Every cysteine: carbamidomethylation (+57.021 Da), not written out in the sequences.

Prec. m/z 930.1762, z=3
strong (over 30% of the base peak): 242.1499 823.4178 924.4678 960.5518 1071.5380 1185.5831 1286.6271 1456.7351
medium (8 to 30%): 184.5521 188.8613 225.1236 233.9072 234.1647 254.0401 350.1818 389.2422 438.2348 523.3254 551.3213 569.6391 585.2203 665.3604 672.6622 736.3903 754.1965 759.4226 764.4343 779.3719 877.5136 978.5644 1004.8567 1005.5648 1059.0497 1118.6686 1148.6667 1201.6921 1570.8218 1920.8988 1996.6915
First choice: LQPGSPVLGGVLTLGLTNFTSFEALEK, probable
Mods: none
Elemental formula: C128H206N30O39
Mass error: +0.3 ppm
Cleavages seen: 11 of 26
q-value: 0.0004
Species: Saccharomyces cerevisiae
Measured neutral mass: 2787.507 Da
Residues whose order the peaks leave open: L1-Q2, P3-V11, T13-L14, G15-L16, F22-A24, L25-K27
Explained peaks: 924.4678 = y8 | 1286.6271 = y11 | 1456.7351 = y13 | 1185.5831 = y10 | 242.1499 = b2 | 823.4178 = y7 | 1071.5380 = y9 | 1201.6921 = b13-H2O | 225.1236 = b2-NH3 | 736.3903 = y6 | 389.2422 = y3 | 438.2348 = internal PGSPV | 523.3254 = internal PVLGGV | 1005.5648 = b11 | 551.3213 = internal PGSPVL | 1118.6686 = b12

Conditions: Sample: Saccharomyces cerevisiae. Sample details: material: affinity pull-down eluate. Protease: trypsin. Measurements were performed with Orbitrap Fusion Lumos as the instrument. Note that fragments of known charge are reported as if singly charged.